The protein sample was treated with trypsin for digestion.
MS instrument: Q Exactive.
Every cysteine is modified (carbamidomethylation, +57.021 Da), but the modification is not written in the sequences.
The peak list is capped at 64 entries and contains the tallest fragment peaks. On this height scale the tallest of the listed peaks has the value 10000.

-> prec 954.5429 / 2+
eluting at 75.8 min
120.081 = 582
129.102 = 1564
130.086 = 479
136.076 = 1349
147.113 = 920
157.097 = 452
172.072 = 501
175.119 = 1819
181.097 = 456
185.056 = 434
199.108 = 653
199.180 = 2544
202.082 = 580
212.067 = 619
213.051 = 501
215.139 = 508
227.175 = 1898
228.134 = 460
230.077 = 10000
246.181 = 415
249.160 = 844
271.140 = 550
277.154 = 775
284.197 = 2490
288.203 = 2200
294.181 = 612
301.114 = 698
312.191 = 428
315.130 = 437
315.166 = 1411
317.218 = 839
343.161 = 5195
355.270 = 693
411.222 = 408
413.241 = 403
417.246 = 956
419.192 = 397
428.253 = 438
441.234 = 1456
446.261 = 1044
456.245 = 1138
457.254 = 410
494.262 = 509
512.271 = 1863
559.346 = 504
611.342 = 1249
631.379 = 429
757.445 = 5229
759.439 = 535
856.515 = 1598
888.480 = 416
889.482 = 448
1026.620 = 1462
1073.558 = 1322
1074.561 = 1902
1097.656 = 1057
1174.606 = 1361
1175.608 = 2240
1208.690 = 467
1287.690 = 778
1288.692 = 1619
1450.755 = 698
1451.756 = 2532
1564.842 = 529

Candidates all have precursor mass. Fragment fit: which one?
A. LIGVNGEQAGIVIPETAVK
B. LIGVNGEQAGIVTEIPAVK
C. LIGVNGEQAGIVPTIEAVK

Which one? C, LIGVNGEQAGIVPTIEAVK.

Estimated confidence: 99%
Labelled peaks: {"129.10": "y1-H2O+", "130.09": "y1-NH3+", "147.11": "y1+", "199.18": "a2+", "227.18": "b2+", "246.18": "y2+", "271.14": "internal GVN", "284.20": "b3+", "294.18": "internal PTI-H2O", "301.11": "internal NGE", "312.19": "internal PTI", "315.13": "internal GEQ", "317.22": "y3+", "413.24": "internal IEAV", "428.25": "y4-H2O+", "441.23": "internal PTIE", "446.26": "y4+", "512.27": "internal PTIEA", "559.35": "y5+", "611.34": "internal PTIEAV", "757.45": "y7+", "856.52": "y8+", "889.48": "y18-NH3++", "1026.62": "y10+", "1097.66": "y11+", "1208.69": "y12-NH3+"}